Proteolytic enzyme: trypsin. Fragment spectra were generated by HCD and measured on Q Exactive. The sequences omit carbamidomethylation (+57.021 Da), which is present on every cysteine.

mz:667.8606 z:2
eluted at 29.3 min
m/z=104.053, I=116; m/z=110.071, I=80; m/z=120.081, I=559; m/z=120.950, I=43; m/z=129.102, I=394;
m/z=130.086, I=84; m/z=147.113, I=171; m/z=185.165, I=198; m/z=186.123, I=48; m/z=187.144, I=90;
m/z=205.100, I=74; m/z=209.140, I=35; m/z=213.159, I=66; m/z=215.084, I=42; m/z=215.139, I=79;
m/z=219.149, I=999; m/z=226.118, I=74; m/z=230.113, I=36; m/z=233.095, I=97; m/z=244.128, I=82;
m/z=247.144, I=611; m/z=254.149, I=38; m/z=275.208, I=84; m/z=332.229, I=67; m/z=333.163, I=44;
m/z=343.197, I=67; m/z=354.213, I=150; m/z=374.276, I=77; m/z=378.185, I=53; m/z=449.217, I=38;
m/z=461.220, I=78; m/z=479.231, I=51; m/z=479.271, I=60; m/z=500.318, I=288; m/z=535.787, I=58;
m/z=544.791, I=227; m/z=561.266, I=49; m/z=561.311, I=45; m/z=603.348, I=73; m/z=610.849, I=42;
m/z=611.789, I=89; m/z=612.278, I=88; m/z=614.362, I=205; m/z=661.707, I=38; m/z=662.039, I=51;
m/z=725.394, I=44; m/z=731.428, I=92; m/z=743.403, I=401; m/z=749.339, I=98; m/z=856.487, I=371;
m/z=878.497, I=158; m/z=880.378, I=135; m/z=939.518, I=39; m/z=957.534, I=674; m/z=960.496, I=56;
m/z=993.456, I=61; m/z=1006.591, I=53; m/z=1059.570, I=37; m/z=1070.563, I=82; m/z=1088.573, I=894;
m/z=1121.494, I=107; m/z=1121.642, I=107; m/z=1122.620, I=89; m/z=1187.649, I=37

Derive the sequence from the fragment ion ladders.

Converting the precursor at m/z 667.8606 (2+) to neutral mass gives 1333.707 Da.

y ions read from the C-terminal end; the starting point is water plus a proton (19.018):
y1 147.113: +128.095 = K
y2 275.208: +128.095 = K
y3 332.229: +57.021 = G
y5 500.318: +168.089 = a gap that could be A + P
y6 614.362: +114.044 = N
y7 743.403: +129.041 = E
y8 856.487: +113.084 = L/I
y9 957.534: +101.047 = T
y10 1088.573: +131.039 = M
y11 1187.649: +99.076 = V
Whole peptide (MH+) minus the last y ion: 147.06 = F

Take a proton (1.007) as the start and read the b series from the N-terminus:
b2 247.144: +246.137 = a gap that could be F + V
b3 378.185: +131.041 = M
b4 479.231: +101.046 = T

Sequence with mass gaps: FVMTLEN[gap 168.089]GKK. L = Leu or Ile.

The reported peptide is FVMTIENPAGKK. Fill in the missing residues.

- PA: calculated 168.090, observed 168.089
Total: 1333.706 Da calculated, 1333.707 Da from the precursor.

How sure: confident, 99%
Annotated peaks: y1+ (147.113), y2+ (275.208), y3+ (332.229), y5+ (500.318), y6+ (614.362), y7+ (743.403), y8+ (856.487), y9+ (957.534), y9++ (479.271), y10+ (1088.573), y10++ (544.791), y11+ (1187.649), b2+ (247.144), b3+ (378.185), b4+ (479.231), y1-H2O+ (129.102), y1-NH3+ (130.086), y7-H2O+ (725.394), y9-H2O+ (939.518), y10-H2O+ (1070.563), y10-H2O++ (535.787), b4-H2O+ (461.220), a2+ (219.149), internal-GK (186.123), internal-TI-CO (187.144), internal-MT-CO (205.100), internal-MT-H2O (215.084), internal-TI (215.139), internal-PAG (226.118), internal-MT (233.095), internal-PAGK (354.213), immonium M (104.053), immonium F (120.081)
Likely also present: LVDKFLEDVKK (2+), giving b2+ (213.159), y3+ (374.276), b5+ (603.348), y6+ (731.428), y7+ (878.497), b8+ (960.496), y8+ (1006.591), b9+ (1059.570)